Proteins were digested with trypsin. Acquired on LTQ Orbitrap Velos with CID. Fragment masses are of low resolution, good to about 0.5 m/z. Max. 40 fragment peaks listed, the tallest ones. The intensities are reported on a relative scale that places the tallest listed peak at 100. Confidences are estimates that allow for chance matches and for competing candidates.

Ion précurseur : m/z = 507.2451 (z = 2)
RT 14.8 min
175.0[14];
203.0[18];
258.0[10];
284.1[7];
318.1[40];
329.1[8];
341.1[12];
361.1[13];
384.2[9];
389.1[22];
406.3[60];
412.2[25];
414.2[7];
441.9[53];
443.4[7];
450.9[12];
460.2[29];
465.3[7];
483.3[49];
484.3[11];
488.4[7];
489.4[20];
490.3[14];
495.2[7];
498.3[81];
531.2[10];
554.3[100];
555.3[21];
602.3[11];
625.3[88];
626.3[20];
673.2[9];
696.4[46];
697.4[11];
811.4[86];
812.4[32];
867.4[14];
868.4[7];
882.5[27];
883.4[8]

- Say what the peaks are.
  [(554.3, "y6"), (625.3, "y7"), (811.4, "y9"), (498.3, "parent-H2O^2"), (406.3, "y9^2"), (441.9, "y10^2"), (483.3, "y5"), (696.4, "y8"), (318.1, "b3"), (812.4, "y9 13C"), (460.2, "b5"), (882.5, "y10"), (412.2, "y4"), (389.1, "b4"), (555.3, "y6 13C"), (626.3, "y7 13C"), (203.0, "b2"), (175.0, "a2"), (867.4, "b10"), (361.1, "a4"), (341.1, "y3"), (697.4, "y8 13C"), (484.3, "y5 13C"), (602.3, "b7"), (531.2, "b6"), (673.2, "b8"), (883.4, "y10 13C"), (868.4, "b10 13C"), (284.1, "y2"), (465.3, "y5-H2O")]

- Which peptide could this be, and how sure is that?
  MADAAAAAGHK
Confidence: firm, 99%

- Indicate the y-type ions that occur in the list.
  y2, y3, y4, y5, y6, y7, y8, y9 and y10.

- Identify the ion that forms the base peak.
  The signal at m/z 554.3 corresponds to y6, namely the last 6 residues (AAAGHK), charge 1+.

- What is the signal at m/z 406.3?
  The m/z 406.3 peak is y9^2, meaning the last 9 residues (DAAAAAGHK), charge 2+.

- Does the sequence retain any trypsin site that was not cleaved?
  It has none.